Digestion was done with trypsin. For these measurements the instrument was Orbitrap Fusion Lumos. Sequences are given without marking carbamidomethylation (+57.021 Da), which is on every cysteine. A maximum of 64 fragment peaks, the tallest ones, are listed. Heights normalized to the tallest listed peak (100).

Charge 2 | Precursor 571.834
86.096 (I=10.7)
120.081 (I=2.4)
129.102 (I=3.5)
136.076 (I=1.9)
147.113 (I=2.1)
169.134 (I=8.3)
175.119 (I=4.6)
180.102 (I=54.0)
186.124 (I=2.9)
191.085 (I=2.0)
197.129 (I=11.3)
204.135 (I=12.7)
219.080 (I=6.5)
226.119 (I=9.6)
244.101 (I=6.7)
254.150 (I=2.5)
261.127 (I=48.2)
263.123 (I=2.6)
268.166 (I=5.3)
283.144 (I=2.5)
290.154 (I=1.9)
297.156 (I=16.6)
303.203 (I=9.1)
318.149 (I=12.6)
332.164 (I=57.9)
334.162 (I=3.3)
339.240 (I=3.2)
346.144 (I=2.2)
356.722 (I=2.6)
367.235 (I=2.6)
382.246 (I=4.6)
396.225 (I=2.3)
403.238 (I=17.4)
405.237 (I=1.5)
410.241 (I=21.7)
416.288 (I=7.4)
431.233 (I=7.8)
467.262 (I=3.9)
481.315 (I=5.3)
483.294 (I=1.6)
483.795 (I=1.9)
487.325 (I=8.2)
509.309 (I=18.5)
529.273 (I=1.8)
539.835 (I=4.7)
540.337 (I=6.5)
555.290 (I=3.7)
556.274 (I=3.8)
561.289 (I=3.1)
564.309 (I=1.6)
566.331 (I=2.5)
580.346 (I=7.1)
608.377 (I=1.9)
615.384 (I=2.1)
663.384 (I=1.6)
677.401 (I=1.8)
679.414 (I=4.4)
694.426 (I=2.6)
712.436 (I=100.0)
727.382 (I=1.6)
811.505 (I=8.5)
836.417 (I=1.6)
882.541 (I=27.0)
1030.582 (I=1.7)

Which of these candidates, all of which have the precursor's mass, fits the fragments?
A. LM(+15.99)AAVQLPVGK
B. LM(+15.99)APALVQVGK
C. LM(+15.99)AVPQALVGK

C. The number of matched b and y ions is 7 for A, 7 for B and 14 for C.

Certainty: 99%
Peaks accounted for:
immonium L/I	86.10
y(1)-18	129.10
y(1)	147.11
y(2)-18	186.12
internal M(+15.99)A-28	191.09
b(2)-64	197.13
y(2)	204.14
internal M(+15.99)A	219.08
internal PQ	226.12
b(2)	261.13
b(3)-64	268.17
internal PQA	297.16
y(3)	303.20
internal M(+15.99)AV	318.15
b(3)	332.16
y(7)^2	356.72
b(4)-64	367.24
internal AVPQ	396.23
a(4)	403.24
internal PQAL	410.24
y(4)	416.29
b(4)	431.23
y(5)	487.33
internal PQALV	509.31
prec-64^2	539.84
internal PQALVG	566.33
y(6)	615.38
b(7)-64	663.38
y(7)	712.44
b(7)	727.38
y(8)	811.51
y(9)	882.54